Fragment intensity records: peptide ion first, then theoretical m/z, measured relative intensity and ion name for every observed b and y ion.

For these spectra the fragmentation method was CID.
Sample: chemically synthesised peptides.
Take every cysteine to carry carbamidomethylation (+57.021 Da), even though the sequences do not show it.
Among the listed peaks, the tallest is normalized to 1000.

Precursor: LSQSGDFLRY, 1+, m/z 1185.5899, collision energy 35
* 329.18,1 = b3
* 338.18,8 = y2
* 416.21,5 = b4
* 451.27,23 = y3
* 473.24,7 = b5
* 588.26,16 = b6
* 598.33,1000 = y4
* 713.36,25 = y5
* 735.33,40 = b7
* 770.38,45 = y6
* 848.41,32 = b8
* 857.42,72 = y7
* 985.47,38 = y8
* 1004.52,366 = b9
* 1072.51,33 = y9

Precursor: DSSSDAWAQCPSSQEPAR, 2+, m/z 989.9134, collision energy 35
* 290.10,4 = b3
* 343.21,110 = y3
* 377.13,40 = b4
* 472.25,135 = y4
* 492.16,40 = b5
* 516.23,19 = y9++
* 563.19,70 = b6
* 580.26,33 = y10++
* 600.31,112 = y5
* 687.34,134 = y6
* 708.82,33 = y12++
* 744.34,27 = y13++
* 749.27,271 = b7
* 774.37,62 = y7
* 820.31,290 = b8
* 871.43,1000 = y8
* 932.40,20 = y17++
* 948.37,427 = b9
* 1031.46,813 = y9
* 1108.40,443 = b10
* 1159.52,529 = y10
* 1205.45,20 = b11
* 1230.55,886 = y11
* 1292.48,45 = b12
* 1379.52,19 = b13
* 1416.63,192 = y12
* 1487.67,41 = y13
* 1507.58,65 = b14
* 1602.70,5 = y14
* 1636.62,146 = b15
* 1804.71,49 = b17
* 1863.79,2 = y17

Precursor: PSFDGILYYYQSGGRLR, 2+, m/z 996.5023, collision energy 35
* 288.20,3 = y2
* 332.16,1 = b3
* 444.30,1 = y3
* 447.19,27 = b4
* 468.75,5 = y8++
* 501.33,6 = y4
* 504.21,4 = b5
* 550.29,3 = y9++
* 558.35,6 = y5
* 617.29,11 = b6
* 631.82,8 = y10++
* 645.38,10 = y6
* 688.36,18 = y11++
* 730.38,8 = b7
* 744.90,14 = y12++
* 773.41,1000 = y13++
* 773.44,1000 = y7
* 830.93,37 = y14++
* 852.90,11 = b15++
* 893.44,12 = b8
* 904.46,22 = y15++
* 909.45,6 = b16++
* 936.50,30 = y8
* 947.98,14 = y16++
* 1056.50,6 = b9
* 1099.56,28 = y9
* 1219.57,16 = b10
* 1262.63,22 = y10
* 1347.63,5 = b11
* 1375.71,20 = y11
* 1434.66,5 = b12
* 1488.80,2 = y12
* 1491.68,1 = b13
* 1545.82,9 = y13
* 1548.70,2 = b14
* 1660.84,1 = y14
* 1704.80,12 = b15
* 1807.91,1 = y15
* 1817.89,22 = b16
* 1894.94,1 = y16

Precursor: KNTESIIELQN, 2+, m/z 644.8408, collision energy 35
* 243.15,136 = b2
* 261.12,166 = y2
* 337.18,3 = b6++
* 344.19,8 = b3
* 374.20,197 = y3
* 393.72,11 = b7++
* 458.24,115 = b8++
* 473.24,130 = b4
* 503.25,384 = y4
* 514.78,353 = b9++
* 560.27,115 = b5
* 578.81,407 = b10++
* 616.33,438 = y5
* 673.35,482 = b6
* 729.41,75 = y6
* 786.44,1000 = b7
* 816.45,124 = y7
* 915.48,692 = b8
* 945.49,17 = y8
* 1028.56,486 = b9
* 1046.54,203 = y9
* 1156.62,195 = b10
* 1160.58,63 = y10

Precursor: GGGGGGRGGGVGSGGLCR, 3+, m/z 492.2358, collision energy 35
* 172.07,18 = b3
* 175.12,17 = y1
* 224.62,4 = y3++
* 229.09,43 = b4
* 250.12,2 = b7++
* 253.13,9 = y4++
* 281.64,36 = y5++
* 286.11,33 = b5
* 307.14,11 = b9++
* 325.16,138 = y6++
* 335.15,122 = y2
* 343.14,21 = b6
* 353.67,254 = y7++
* 385.19,507 = b11++
* 403.20,29 = y8++
* 413.70,181 = b12++
* 431.71,23 = y9++
* 448.23,1000 = y3
* 457.22,342 = b13++
* 460.22,20 = y10++
* 488.74,1 = y11++
* 499.24,34 = b7
* 505.26,359 = y4
* 514.24,54 = b15++
* 556.26,32 = b8
* 562.28,576 = y5
* 566.79,15 = y12++
* 570.78,82 = b16++
* 595.30,139 = y13++
* 613.28,38 = b9
* 623.81,313 = y14++
* 649.31,213 = y6
* 652.32,199 = y15++
* 670.30,68 = b10
* 680.83,249 = y16++
* 706.33,592 = y7
* 709.34,6 = y17++
* 769.37,326 = b11
* 805.40,5 = y8
* 826.39,70 = b12
* 862.42,5 = y9
* 913.42,7 = b13
* 970.44,2 = b14
* 1027.47,2 = b15